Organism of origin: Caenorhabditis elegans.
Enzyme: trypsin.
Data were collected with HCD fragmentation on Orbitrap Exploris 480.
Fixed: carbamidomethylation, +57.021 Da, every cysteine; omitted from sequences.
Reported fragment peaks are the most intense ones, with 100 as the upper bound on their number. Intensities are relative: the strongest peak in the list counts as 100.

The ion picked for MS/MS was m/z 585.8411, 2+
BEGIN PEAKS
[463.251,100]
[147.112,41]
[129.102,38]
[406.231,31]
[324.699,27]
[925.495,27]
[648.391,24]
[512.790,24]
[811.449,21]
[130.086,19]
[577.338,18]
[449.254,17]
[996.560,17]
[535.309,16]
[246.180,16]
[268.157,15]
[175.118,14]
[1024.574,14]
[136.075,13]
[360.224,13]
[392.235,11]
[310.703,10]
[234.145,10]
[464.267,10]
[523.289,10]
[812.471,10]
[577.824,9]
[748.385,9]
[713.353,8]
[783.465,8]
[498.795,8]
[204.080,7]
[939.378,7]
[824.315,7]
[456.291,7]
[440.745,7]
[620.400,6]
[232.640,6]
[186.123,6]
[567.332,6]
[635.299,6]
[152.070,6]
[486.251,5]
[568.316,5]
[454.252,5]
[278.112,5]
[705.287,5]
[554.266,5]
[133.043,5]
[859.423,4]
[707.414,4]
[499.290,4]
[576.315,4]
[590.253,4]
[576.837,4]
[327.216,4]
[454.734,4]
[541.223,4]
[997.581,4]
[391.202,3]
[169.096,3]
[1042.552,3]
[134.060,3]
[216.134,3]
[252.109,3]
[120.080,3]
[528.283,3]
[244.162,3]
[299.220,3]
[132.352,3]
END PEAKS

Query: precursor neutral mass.
Evaluating 2 × (m/z − 1.00728) gives 1169.668 Da.

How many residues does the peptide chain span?
It contains 10 residues.

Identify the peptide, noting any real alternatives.
RAVHALYNVK 0.99

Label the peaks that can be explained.
129.102 (y1-H2O), 130.086 (y1-NH3), 136.075 (immonium Y), 147.112 (y1), 246.180 (y2), 268.157 (b5++), 278.112 (int. YN), 299.220 (a3), 324.699 (b6++), 327.216 (b3), 360.224 (y3), 406.231 (b7++), 454.252 (b8-H2O++), 454.734 (b8-NH3++), 463.251 (b8++), 464.267 (b4), 512.790 (b9++), 523.289 (y4), 535.309 (b5), 576.837 (precursor-H2O++), 620.400 (a6), 648.391 (b6), 707.414 (y6), 783.465 (a7), 811.449 (b7), 925.495 (b8), 1024.574 (b9)

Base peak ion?
For m/z 463.251, the assignment is b8++: the first 8 residues (RAVHALYN), charge 2+.